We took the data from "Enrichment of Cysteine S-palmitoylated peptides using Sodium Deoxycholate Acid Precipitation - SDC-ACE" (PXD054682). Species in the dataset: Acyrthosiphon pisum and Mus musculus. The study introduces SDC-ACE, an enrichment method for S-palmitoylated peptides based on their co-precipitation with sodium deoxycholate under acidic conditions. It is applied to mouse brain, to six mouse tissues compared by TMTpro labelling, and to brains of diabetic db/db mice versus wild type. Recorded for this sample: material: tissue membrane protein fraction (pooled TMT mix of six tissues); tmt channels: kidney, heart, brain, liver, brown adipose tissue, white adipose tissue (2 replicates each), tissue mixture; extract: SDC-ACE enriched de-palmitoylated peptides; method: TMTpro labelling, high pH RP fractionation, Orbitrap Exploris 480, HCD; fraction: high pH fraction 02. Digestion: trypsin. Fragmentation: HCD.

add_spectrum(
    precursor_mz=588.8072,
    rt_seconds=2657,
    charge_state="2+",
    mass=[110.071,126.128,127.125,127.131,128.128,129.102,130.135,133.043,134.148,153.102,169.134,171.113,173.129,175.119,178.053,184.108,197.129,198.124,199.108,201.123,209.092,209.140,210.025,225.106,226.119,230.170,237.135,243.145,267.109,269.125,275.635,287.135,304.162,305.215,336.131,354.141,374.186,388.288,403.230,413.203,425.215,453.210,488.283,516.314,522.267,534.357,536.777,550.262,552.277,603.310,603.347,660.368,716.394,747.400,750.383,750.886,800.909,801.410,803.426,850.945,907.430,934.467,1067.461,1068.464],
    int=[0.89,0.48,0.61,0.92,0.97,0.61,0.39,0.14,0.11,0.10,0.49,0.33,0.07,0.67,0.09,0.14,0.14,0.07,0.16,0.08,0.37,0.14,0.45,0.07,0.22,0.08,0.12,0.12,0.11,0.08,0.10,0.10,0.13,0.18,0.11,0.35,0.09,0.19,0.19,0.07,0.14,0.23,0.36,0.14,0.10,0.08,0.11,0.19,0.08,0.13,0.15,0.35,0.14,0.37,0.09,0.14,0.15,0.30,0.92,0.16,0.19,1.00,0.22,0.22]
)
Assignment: NKMSLDAIER
Probability: 0.99
Other candidates: none close
Elemental formula: C48H85N15O17S
Calculated mass: 1175.5969 Da
Explained intensity: 23%
Protein's organism: Mus musculus
Observed mass: 1175.600 Da
Residues the ladder does not order: N1-K2, A7-I8
Assignments: 175.119 y1 | 226.119 b2-NH3 | 243.145 b2 | 287.135 y2-NH3 | 304.162 y2 | 374.186 b3 | 488.283 y4 | 603.310 y5 | 716.394 y6 | 803.426 y7 | 934.467 y8